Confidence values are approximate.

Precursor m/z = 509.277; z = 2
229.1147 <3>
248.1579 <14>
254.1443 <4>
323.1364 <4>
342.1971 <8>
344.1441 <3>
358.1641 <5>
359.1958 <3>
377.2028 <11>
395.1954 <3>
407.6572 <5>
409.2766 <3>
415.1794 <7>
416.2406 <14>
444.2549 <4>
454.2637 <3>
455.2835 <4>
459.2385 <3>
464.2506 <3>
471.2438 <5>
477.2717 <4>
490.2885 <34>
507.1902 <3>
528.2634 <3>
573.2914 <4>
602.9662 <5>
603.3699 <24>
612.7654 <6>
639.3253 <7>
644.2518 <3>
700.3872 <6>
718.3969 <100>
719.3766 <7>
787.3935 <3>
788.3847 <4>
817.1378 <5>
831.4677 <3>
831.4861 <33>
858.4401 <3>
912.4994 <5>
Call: DAIDIIETK
Chance of being right: 0.99
Other contenders: nothing close
PTMs: none; Chemical formula: C44H76N10O17; Calculated monoisotopic mass: 1016.5390 Da; Cleavages seen: 6 of 8; From protein: Small ribosomal subunit protein uS7 (rpsG, A5FMY4); Neutral mass: 1016.539 Da; Residues the ladder does not order: D1-A2, T8-K9
Matched peaks: 248.1579 [y2], 359.1958 [y3-H2O], 377.2028 [y3], 415.1794 [b4], 416.2406 [y7^2], 455.2835 [internal IDII], 471.2438 [internal DIIE], 490.2885 [y4], 528.2634 [b5], 603.3699 [y5], 700.3872 [y6-H2O], 718.3969 [y6], 831.4861 [y7]

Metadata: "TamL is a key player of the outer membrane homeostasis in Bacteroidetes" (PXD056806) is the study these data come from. The biological material was derived from Flavobacterium johnsoniae. The peptides result from digestion with trypsin. Acquisition instrument: timsTOF Pro.